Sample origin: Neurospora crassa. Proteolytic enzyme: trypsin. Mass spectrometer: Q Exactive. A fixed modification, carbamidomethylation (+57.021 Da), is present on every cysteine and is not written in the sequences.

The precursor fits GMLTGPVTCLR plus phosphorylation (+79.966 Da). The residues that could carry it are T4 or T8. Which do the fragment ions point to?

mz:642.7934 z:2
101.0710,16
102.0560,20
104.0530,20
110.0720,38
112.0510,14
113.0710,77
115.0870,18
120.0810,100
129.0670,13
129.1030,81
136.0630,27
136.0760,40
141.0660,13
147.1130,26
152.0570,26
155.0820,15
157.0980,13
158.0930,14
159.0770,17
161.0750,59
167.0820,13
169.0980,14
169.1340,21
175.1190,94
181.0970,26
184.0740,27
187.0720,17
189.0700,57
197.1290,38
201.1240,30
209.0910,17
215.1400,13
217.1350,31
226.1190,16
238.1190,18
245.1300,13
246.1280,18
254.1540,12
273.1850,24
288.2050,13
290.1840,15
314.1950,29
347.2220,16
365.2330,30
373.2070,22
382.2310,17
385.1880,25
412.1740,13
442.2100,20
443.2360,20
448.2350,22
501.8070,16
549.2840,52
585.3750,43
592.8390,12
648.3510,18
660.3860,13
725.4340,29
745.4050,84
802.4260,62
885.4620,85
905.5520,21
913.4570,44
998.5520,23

The residue carrying it is T4: GMLT[Phospho]GPVTCLR. On the basis of y4 at 549.2840, y6 at 745.4050 and y7 at 802.4260, the site that fits is T4, not T8.

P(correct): 0.99
Labelled peaks: 175.12 (y1), 288.21 (y2), 448.24 (y3), 549.28 (y4), 648.35 (y5), 745.41 (y6), 373.21 (y6(2+)), 802.43 (y7), 189.07 (b2), 158.09 (y1-NH3), 885.46 (y8-H3PO4), 443.24 (y8-H3PO4(2+)), 998.55 (y9-H3PO4), 385.19 (b4-H3PO4), 442.21 (b5-H3PO4), 161.08 (a2), 104.05 (imm(M))